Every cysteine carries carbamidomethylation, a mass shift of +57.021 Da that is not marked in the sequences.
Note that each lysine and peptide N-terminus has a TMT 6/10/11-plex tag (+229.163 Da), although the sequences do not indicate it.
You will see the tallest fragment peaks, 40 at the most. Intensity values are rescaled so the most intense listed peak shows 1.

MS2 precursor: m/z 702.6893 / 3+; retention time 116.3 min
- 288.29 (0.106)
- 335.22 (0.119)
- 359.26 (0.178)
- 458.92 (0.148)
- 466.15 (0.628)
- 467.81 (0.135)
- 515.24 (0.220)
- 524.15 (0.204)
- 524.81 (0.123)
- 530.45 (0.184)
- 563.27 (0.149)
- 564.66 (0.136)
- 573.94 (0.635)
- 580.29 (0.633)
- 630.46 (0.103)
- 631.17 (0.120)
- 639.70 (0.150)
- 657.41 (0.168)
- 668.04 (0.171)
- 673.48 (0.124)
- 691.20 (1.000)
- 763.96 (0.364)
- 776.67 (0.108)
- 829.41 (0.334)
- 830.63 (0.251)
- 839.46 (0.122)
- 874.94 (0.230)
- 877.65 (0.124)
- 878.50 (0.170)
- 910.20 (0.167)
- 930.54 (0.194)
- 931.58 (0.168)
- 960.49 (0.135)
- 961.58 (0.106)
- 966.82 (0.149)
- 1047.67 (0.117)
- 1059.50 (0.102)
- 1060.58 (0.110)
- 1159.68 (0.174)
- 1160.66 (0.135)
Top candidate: DVCDNTIVMGVNEAALR (high)
Modified residues: only the fixed ones
Elemental formula: C84[13C]4H149N24[15N]O30S2
Calculated monoisotopic mass: 2105.0448 Da
Mass error: +0.6 ppm
Explained intensity: 31%
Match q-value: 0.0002
Organism: Paratrimastix pyriformis
Order not fixed by the main ion series: D1-I7, N12-A14
Annotation:
ion	m/z
y(2)	288.29
y(3)	359.26
y(10)++	530.45
b(8)++	573.94
b(9)-H2O++	630.46
b(9)++	639.70
b(10)++	668.04
y(6)	673.48
y(8)	829.41
b(15)++	910.20
y(9)	960.49
b(16)++	966.82
b(7)	1047.67
y(10)	1059.50

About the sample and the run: In terms of species, the sample is from Paratrimastix pyriformis. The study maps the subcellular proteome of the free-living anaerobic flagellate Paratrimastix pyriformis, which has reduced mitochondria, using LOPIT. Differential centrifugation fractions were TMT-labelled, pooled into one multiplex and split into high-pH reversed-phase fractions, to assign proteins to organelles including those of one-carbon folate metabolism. Experimental condition: material: cells; tmt channels: differential centrifugation subcellular fractions (LOPIT). Enzymatic digestion was performed using trypsin. Data were collected with CID fragmentation on Orbitrap Fusion. Fragment masses are of low resolution, good to about 0.5 m/z.